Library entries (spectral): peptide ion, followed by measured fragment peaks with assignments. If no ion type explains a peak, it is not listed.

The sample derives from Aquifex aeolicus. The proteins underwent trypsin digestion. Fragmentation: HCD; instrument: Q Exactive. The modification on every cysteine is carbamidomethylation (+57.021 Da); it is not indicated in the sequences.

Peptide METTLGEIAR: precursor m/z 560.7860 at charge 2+
171.113|5% <internal LG>;
175.119|14% <y(1)>;
185.092|10% <internal TT-H2O>;
187.145|17% <internal TL-CO>;
203.103|5% <internal TT>;
215.139|9% <internal TL>;
233.095|49% <a(2)>;
243.079|5% <b(2)-H2O>;
261.090|42% <b(2)>;
300.154|4% <internal LGE>;
344.127|7% <b(3)-H2O>;
359.240|9% <y(3)>;
362.139|10% <b(3)>;
445.176|11% <b(4)-H2O>;
488.285|8% <y(4)>;
545.304|84% <y(5)>;
658.386|53% <y(6)>;
759.437|48% <y(7)>;
842.475|6% <y(8)-H2O>;
860.482|100% <y(8)>;
971.512|12% <y(9)-H2O>;
989.529|26% <y(9)>
How sure: high, 99%

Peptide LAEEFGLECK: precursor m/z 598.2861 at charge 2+
157.133|95% <a(2)>;
185.128|88% <b(2)>;
289.132|10% <y(2)-H2O>;
307.143|76% <y(2)>;
314.170|25% <b(3)>;
330.129|15% <internal AEE>;
377.182|12% <y(6)^2>;
418.176|28% <y(3)-H2O>;
436.186|35% <y(3)>;
443.214|12% <b(4)>;
549.269|18% <y(4)>;
606.291|79% <y(5)>;
753.359|100% <y(6)>;
864.391|16% <y(7)-H2O>;
882.399|50% <y(7)>;
1011.442|83% <y(8)>;
1082.481|60% <y(9)>
How sure: high, 99%

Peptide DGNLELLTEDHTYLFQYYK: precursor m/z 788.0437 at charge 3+
173.056|29% <b(2)>;
269.088|15% <b(3)-H2O>;
287.098|100% <b(3)>;
310.177|30% <y(2)>;
400.182|15% <b(4)>;
473.236|35% <y(3)>;
512.199|23% <b(5)-NH3>;
601.301|15% <y(4)>;
748.370|21% <y(5)>;
795.863|15% <y(12)-NH3^2>;
804.373|38% <y(12)^2>;
804.874|46% <y(12)^2 M+1>;
860.919|43% <y(13)^2>;
917.456|64% <y(14)^2>;
972.973|16% <y(15)-H2O^2>;
973.475|37% <y(15)-NH3^2>;
981.980|37% <y(15)^2>;
982.480|54% <y(15)^2 M+1>;
1024.517|25% <y(7)>;
1038.523|16% <y(16)^2>;
1125.557|25% <y(8)>;
1607.753|19% <y(12)>
How sure: high, 99%

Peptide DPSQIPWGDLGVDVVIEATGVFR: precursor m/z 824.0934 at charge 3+
159.091|68% <imm(W)>;
175.118|27% <y(1)>;
322.186|19% <y(2)>;
410.165|23% <b(4)-H2O>;
428.175|35% <b(4)>;
478.272|26% <y(4)>;
541.259|59% <b(5)>;
579.317|25% <y(5)>;
650.361|51% <y(6)>;
779.403|90% <y(7)>;
892.484|100% <y(8)>;
991.536|72% <y(9)>;
1166.541|21% <b(11)>;
1304.699|24% <y(12)>;
1380.629|18% <b(13)>
How sure: high, 99%